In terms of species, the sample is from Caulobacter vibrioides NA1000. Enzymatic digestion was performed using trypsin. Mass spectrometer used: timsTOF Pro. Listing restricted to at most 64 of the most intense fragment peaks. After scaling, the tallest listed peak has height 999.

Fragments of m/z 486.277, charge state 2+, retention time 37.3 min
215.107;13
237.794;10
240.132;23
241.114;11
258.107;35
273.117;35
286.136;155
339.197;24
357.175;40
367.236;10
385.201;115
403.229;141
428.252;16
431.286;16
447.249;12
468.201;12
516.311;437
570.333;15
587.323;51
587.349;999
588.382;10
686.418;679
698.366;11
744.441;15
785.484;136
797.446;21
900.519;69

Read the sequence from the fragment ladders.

The precursor is at m/z 486.277, its charge is 2+, and its neutral mass is 970.539 Da.

For the y series, read from the C-terminus and start from water plus a proton (19.018):
y? 403.229: +384.211 = unidentified residues
y? 516.311: +113.082 = L/I
y? 587.349: +71.038 = A
y? 686.418: +99.069 = V
y? 785.484: +99.066 = V
y? 900.519: +115.035 = D
Difference between MH+ and the last y ion: 71.03 = A

We read the b series from the N-terminus, starting from a proton (1.007):
b? 286.136: +285.129 = possibly E + R, or V + W
b? 385.201: +99.065 = V
b? 797.446: +412.245 = unidentified residues
Step from the last b ion to MH+ less water: 156.09 = R

b 797.446 plus y 403.229 differs from the neutral mass plus two protons by 228.12 = possibly D + L/I, or E + V

Sequence with mass gaps: ADVVAL[228.12]R. Any L could be I.

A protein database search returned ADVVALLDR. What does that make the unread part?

228.12: LD, 228.111 by calculation
The whole peptide comes to 970.545 Da, against 970.539 measured.

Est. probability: 0.99
Explained peaks: y3 at 403.229; y4 at 516.311; y5 at 587.349; y6 at 686.418; y7 at 785.484; y8 at 900.519; b3 at 286.136; b4 at 385.201; b8 at 797.446; y2-NH3 at 273.117; y5-NH3 at 570.333